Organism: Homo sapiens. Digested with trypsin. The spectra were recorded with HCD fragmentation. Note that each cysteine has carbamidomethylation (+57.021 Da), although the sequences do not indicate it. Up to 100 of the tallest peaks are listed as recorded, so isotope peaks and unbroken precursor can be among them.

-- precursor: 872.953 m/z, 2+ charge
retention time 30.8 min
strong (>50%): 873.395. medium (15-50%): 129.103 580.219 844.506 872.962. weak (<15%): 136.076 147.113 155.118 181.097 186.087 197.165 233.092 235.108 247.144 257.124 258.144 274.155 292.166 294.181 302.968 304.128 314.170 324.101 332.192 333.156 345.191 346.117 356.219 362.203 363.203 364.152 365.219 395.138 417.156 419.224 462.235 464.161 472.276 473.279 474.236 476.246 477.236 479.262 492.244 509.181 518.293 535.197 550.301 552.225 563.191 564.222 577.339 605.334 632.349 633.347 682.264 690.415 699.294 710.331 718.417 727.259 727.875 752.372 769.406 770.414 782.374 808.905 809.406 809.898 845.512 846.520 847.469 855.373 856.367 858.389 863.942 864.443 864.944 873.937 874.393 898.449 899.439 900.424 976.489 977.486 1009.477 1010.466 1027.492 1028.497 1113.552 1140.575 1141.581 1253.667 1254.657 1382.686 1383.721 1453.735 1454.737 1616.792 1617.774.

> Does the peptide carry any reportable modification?
Nope.

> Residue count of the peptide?
Peptide length = 14 residues.

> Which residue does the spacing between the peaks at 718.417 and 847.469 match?
Observed 129.052, residue mass 129.043, matched to glutamate (E).

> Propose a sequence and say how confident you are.
  KYAELLEEHRNSQK [0.99]

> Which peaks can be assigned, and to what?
{"147.113": "y1 +K", "362.203": "y3 +SQ", "476.246": "y4 +N", "632.349": "y5 +R", "769.406": "y6 +H", "898.449": "y7 +E", "1027.492": "y8 +E", "1140.575": "y9 +L", "1253.667": "y10 +L", "1382.686": "y11 +E", "1453.735": "y12 +A", "1616.792": "y13 +Y", "808.905": "y13(2+)", "292.166": "b2 +KY", "363.203": "b3 +A", "492.244": "b4 +E", "605.334": "b5 +L", "718.417": "b6 +L", "847.469": "b7 +E", "976.489": "b8 +E", "1113.552": "b9 +H", "1383.721": "b11 +RN", "129.103": "y1-H2O", "258.144": "y2-NH3", "752.372": "y6-NH3", "1009.477": "y8-H2O", "1010.466": "y8-NH3", "274.155": "b2-H2O", "345.191": "b3-H2O", "474.236": "b4-H2O", "577.339": "a5", "690.415": "a6", "863.942": "precursor-H2O(2+)", "864.443": "precursor-NH3(2+)", "314.170": "internal-AEL", "356.219": "internal-ELL", "364.152": "internal-YAE", "477.236": "internal-YAEL", "136.076": "imm(Y)", "633.347": "y5 M+1", "770.414": "y6 M+1", "809.406": "y13(2+) M+1", "864.944": "precursor-NH3(2+) M+1", "977.486": "b8 M+1", "1028.497": "y8 M+1", "1141.581": "y9 M+1", "1454.737": "y12 M+1"}

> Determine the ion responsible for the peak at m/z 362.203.
The identity of the m/z 362.203 peak is y3: the last 3 residues (SQK), charge 1+.

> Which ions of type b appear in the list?
b2, b3, b4, b5, b6, b7, b8, b9 and b11.

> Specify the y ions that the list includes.
y1, y3, y4, y5, y6, y7, y8, y9, y10, y11, y12 and y13.